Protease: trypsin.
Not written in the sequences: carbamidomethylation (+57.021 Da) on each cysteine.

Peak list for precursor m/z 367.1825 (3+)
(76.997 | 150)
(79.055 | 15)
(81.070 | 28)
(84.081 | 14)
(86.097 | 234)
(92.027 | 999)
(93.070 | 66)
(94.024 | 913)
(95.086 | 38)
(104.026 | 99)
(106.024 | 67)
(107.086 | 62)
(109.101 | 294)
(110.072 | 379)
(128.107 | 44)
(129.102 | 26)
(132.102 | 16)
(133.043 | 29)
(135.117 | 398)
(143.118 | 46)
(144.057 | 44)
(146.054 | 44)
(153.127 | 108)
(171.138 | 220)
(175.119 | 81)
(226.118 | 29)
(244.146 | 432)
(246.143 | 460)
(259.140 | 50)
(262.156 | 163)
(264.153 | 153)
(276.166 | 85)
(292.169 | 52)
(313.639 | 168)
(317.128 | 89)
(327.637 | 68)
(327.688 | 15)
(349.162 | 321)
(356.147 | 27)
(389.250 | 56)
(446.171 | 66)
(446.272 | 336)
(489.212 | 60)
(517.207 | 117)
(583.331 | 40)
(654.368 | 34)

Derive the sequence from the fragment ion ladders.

Precursor m/z 367.1825 at 3+ works out to 1098.526 Da neutral mass.

Start at 19.018 (water plus a proton) and follow the y series from the C-terminus:
y1 175.119: +156.101 = R
y2 276.166: +101.047 = T
y3 389.250: +113.084 = L/I
y4 446.272: +57.022 = G
y5 583.331: +137.059 = H
y6 654.368: +71.037 = A
From the last y ion to the whole peptide (MH+): 445.16 = an unresolved gap

b fragments, read from the N-terminus, starting with one proton (1.007):
b2 317.128: +316.121 = a mass that would fit C(+57.02) + R
b3 446.171: +129.043 = E
b4 517.207: +71.036 = A

Together the steps give <316.121>EAHGLTR, with each open stretch written as its mass. L is written for L/I.

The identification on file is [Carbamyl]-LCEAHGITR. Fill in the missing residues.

The gap of 316.121 is [Carbamyl]-LC[Carbamidomethyl], calculated 316.121.
Whole peptide: calculated 1098.524 Da, measured 1098.526.

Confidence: strong, 90%
Interpreted peaks:
86.097	immonium L/I
110.072	immonium H
129.102	a(1)
133.043	immonium C(cam)
175.119	y(1)
259.140	y(2)-NH3
276.166	y(2)
292.169	y(5)++
317.128	b(2)
327.637	b(5)++
327.688	y(6)++
356.147	b(6)++
389.250	y(3)
446.171	b(3)
446.272	y(4)
489.212	a(4)
517.207	b(4)
583.331	y(5)
654.368	y(6)